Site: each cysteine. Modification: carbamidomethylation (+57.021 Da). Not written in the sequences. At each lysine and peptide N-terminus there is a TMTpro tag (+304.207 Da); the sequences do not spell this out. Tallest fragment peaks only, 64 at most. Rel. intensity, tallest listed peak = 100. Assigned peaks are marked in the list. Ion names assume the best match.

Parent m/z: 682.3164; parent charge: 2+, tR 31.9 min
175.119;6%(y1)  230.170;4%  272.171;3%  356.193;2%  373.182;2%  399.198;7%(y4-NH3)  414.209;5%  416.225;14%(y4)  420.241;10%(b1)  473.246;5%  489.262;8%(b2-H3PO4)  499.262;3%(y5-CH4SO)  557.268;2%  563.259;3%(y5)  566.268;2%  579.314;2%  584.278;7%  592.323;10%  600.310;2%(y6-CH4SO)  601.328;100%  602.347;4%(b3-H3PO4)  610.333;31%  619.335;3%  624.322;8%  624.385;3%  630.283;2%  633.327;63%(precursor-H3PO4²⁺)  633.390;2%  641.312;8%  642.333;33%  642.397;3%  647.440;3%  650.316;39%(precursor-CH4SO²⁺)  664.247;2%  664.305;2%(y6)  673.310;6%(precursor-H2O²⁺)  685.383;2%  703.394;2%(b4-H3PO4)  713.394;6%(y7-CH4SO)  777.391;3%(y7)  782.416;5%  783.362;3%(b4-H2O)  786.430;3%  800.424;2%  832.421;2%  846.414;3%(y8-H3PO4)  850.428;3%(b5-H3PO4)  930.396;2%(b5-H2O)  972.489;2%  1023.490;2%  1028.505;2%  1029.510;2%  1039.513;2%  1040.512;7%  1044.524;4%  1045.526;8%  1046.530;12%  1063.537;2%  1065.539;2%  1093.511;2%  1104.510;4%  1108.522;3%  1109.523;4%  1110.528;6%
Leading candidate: DS(ph)LTM(ox)PGSR
Reliability: very high
PTMs: phosphorylation on S2 and oxidation on M5; Chemical formula: C46[13C]7H92N13[15N]2O22PS; Mass error: +0.5 ppm; Intensity explained: 37%; Cleavages seen: 6 of 8; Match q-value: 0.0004; Protein match: Serine/threonine-protein kinase MARK2 (MARK2, Q7KZI7); Protein positions: 504-512; Protein's organism: Homo sapiens; Precursor neutral mass: 1362.618 Da; Residues whose order the peaks leave open: P6-S8

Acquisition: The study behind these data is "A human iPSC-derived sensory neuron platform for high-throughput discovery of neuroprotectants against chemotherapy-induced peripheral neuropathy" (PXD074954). Sample organism: Homo sapiens. Experimental condition: run type: fraction series; extract: Fe-NTA phosphopeptide enrichment; fraction: 21. Proteins were subjected to digestion with trypsin. Instrument: Orbitrap Ascend, HCD.